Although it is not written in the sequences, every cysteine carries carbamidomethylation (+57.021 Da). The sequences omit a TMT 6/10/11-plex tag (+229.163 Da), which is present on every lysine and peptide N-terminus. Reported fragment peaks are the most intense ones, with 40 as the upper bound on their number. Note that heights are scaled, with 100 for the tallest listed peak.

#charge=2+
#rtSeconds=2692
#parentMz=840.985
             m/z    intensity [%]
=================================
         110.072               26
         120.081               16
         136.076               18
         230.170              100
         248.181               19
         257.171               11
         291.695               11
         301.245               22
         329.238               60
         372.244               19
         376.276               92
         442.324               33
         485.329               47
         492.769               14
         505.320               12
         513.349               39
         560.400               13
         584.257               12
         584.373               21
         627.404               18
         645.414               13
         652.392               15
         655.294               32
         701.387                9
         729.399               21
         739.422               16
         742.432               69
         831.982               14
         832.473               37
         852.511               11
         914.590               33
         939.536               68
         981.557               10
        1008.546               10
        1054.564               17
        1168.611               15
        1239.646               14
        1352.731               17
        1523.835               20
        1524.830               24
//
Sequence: VLANN[Deamidated]SLSFEK, probability 0.99
Modified residues: deamidation on N5
Formula: C70[13C]8H127N15[15N]2O23
Monoisotopic mass: 1679.9500 Da
Bonds covered: 10 of 10
Order not fixed by the main ion series: none
Marked peaks:
230.170 → tag ion
376.276 → y1
742.432 → b5
939.536 → y6
329.238 → b1
832.473 → parent-NH3++
442.324 → b2
301.245 → a1
627.404 → b4
1054.564 → y7
1352.731 → y10
739.422 → y4
120.081 → Imm-F
652.392 → y3
1168.611 → y8
1239.646 → y9
831.982 → parent-H2O++
505.320 → y2
852.511 → y5

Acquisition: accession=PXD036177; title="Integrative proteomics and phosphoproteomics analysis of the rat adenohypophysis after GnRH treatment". Species of origin: Rattus norvegicus. Peptides were generated by digestion with trypsin. Tandem mass spectra were obtained on Q Exactive HF by means of HCD fragmentation.